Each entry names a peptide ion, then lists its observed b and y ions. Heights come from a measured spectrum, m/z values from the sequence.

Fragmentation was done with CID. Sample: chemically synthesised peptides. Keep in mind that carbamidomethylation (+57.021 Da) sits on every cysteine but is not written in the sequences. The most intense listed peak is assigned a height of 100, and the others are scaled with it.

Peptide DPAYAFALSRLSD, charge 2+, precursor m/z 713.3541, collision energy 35
* 221.077	5 = y2
* 284.124	3 = b3
* 334.161	6 = y3
* 447.187	6 = b4
* 490.262	14 = y4
* 518.225	10 = b5
* 546.777	41 = b10 2+
* 571.796	1 = y10 2+
* 577.294	20 = y5
* 603.319	27 = b11 2+
* 607.314	2 = y11 2+
* 646.835	100 = b12 2+
* 655.841	3 = y12 2+
* 665.293	10 = b6
* 690.378	16 = y6
* 736.330	7 = b7
* 761.415	8 = y7
* 849.414	16 = b8
* 908.484	12 = y8
* 936.446	12 = b9
* 979.521	14 = y9
* 1092.547	30 = b10
* 1142.584	3 = y10
* 1205.631	30 = b11

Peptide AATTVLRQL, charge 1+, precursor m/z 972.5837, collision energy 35
* 416.262	10 = y3
* 444.245	11 = b5
* 529.346	8 = y4
* 557.329	7 = b6
* 628.414	7 = y5
* 713.430	100 = b7
* 729.462	8 = y6
* 830.509	5 = y7
* 841.489	41 = b8
* 901.547	2 = y8

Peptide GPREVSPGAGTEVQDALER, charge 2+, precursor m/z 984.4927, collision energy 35
* 311.183	5 = b3
* 417.246	2 = y3
* 440.225	7 = b4
* 454.733	3 = b10 2+
* 488.283	100 = y4
* 505.257	1 = b11 2+
* 539.294	7 = b5
* 559.278	2 = y10 2+
* 569.778	3 = b12 2+
* 594.796	1 = y11 2+
* 603.310	6 = y5
* 626.326	12 = b6
* 683.341	2 = b14 2+
* 715.350	2 = y14 2+
* 723.378	3 = b7
* 731.368	5 = y6
* 740.855	3 = b15 2+
* 764.884	4 = y15 2+
* 776.374	1 = b16 2+
* 780.400	4 = b8
* 829.405	2 = y16 2+
* 830.437	23 = y7
* 832.916	8 = b17 2+
* 851.437	7 = b9
* 897.437	3 = b18 2+
* 908.458	63 = b10
* 955.982	7 = y18 2+
* 959.479	6 = y8
* 1009.506	2 = b11
* 1060.527	3 = y9
* 1117.548	7 = y10
* 1138.549	16 = b12
* 1188.585	3 = y11
* 1237.617	3 = b13
* 1245.607	4 = y12
* 1342.660	21 = y13
* 1365.676	4 = b14
* 1429.692	8 = y14
* 1480.703	40 = b15
* 1528.760	4 = y15
* 1551.740	1 = b16
* 1657.803	2 = y16
* 1793.866	3 = b18
* 1813.904	3 = y17

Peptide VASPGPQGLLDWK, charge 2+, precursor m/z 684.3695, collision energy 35
* 258.145	3 = b3
* 333.192	13 = y2
* 448.219	3 = y3
* 478.764	3 = y8 2+
* 507.274	1 = y9 2+
* 555.801	100 = y10 2+
* 561.303	2 = y4
* 599.317	67 = y11 2+
* 634.835	2 = y12 2+
* 637.330	1 = b7
* 731.409	2 = y6
* 807.436	1 = b9
* 920.520	4 = b10
* 956.520	4 = y8
* 1013.541	2 = y9
* 1035.547	10 = b11
* 1110.594	11 = y10
* 1197.626	2 = y11
* 1221.626	2 = b12

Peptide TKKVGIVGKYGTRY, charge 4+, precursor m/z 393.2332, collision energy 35
* 120.086	1 = b3 3+
* 169.595	2 = y2 2+
* 182.081	5 = y1
* 220.119	3 = y3 2+
* 229.160	2 = b4 2+
* 230.150	7 = b2
* 248.629	3 = y4 2+
* 257.671	2 = b5 2+
* 263.141	3 = y6 3+
* 304.539	3 = b9 3+
* 314.213	9 = b6 2+
* 315.171	12 = y8 3+
* 330.161	33 = y5 2+
* 338.182	5 = y2
* 352.866	100 = y9 3+
* 358.245	4 = b3
* 358.894	21 = b10 3+
* 363.747	10 = b7 2+
* 371.873	5 = y10 3+
* 377.901	41 = b11 3+
* 404.896	2 = y11 3+
* 411.584	3 = b12 3+
* 422.719	35 = y7 2+
* 439.230	15 = y3
* 447.594	61 = y12 3+
* 456.305	37 = b9 2+
* 457.313	10 = b4
* 463.617	24 = b13 3+
* 472.253	67 = y8 2+
* 490.293	54 = y13 3+
* 496.251	50 = y4
* 514.335	3 = b5
* 528.795	14 = y9 2+
* 537.837	1 = b10 2+
* 557.306	19 = y10 2+
* 606.840	9 = y11 2+
* 627.419	6 = b6
* 659.315	25 = y5
* 670.888	4 = y12 2+
* 726.487	4 = b7
* 783.509	2 = b8
* 844.431	2 = y7